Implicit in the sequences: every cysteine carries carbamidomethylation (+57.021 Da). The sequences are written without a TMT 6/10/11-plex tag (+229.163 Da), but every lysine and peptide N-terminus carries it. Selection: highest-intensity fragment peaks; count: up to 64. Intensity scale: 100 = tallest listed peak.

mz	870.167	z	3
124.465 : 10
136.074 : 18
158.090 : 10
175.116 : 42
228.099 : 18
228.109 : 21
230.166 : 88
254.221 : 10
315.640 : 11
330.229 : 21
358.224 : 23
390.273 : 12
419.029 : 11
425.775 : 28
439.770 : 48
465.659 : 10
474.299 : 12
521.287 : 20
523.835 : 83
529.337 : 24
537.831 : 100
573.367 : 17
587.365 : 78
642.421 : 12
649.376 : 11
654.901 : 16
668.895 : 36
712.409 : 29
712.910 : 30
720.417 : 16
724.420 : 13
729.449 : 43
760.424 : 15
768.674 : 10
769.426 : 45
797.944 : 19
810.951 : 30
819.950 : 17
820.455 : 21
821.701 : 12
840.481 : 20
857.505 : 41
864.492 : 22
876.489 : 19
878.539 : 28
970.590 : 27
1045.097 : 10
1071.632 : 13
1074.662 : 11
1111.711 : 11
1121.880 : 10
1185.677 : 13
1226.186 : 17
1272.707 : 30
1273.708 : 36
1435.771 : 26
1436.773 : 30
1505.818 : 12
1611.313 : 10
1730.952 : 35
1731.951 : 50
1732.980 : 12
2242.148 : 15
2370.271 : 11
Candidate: QYKPVVYSNTIQSLAAIVR (confidence 0.99)
Formula: C114[13C]8H200N28[15N]2O32
Monoisotopic mass: 2607.5154 Da
Intensity explained: 72%
Bonds covered: 14 of 18
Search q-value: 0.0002
Source protein: Guanine nucleotide-binding protein G(o) subunit alpha (Gnao1, P18872)
Protein positions: 68-86
Order not fixed by the main ion series: P4-V5, A15-V18
Matched peaks:
m/z 136.074: imm. Y
m/z 158.090: y1-NH3
m/z 175.116: y1
m/z 230.166: whole tag
m/z 330.229: a1
m/z 358.224: b1
m/z 439.770: b3^2+
m/z 521.287: b2
m/z 529.337: y5
m/z 537.831: b5^2+
m/z 587.365: b6^2+
m/z 642.421: y6
m/z 668.895: b7^2+
m/z 712.409: b8^2+
m/z 712.910: b8^2+ isotope
m/z 729.449: y7
m/z 760.424: b9-H2O^2+
m/z 769.426: b9^2+
m/z 810.951: b10-H2O^2+
m/z 819.950: b10^2+
m/z 820.455: b10^2+ isotope
m/z 840.481: y8-NH3
m/z 857.505: y8
m/z 864.492: parent-NH3^3+
m/z 876.489: b11^2+
m/z 878.539: b3
m/z 970.590: y9
m/z 1071.632: y10
m/z 1074.662: b5
m/z 1185.677: y11
m/z 1272.707: y12
m/z 1273.708: y12 isotope
m/z 1435.771: y13
m/z 1436.773: y13 isotope
m/z 1730.952: y16
m/z 1731.951: y16 isotope

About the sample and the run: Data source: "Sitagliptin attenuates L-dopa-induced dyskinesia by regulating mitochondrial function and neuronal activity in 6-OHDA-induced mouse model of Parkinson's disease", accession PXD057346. Organism(s): Mus musculus. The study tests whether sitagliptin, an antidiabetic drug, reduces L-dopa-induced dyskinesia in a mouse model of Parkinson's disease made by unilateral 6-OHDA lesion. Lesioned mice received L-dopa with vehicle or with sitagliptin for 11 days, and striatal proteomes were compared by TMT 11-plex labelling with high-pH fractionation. Sample conditions: run type: fraction series; material: striatum; mixed conditions: vehicle + L-dopa and sitagliptin + L-dopa; fraction: fraction 07. Proteolytic enzyme: trypsin. Acquired on Orbitrap Exploris 240 with HCD.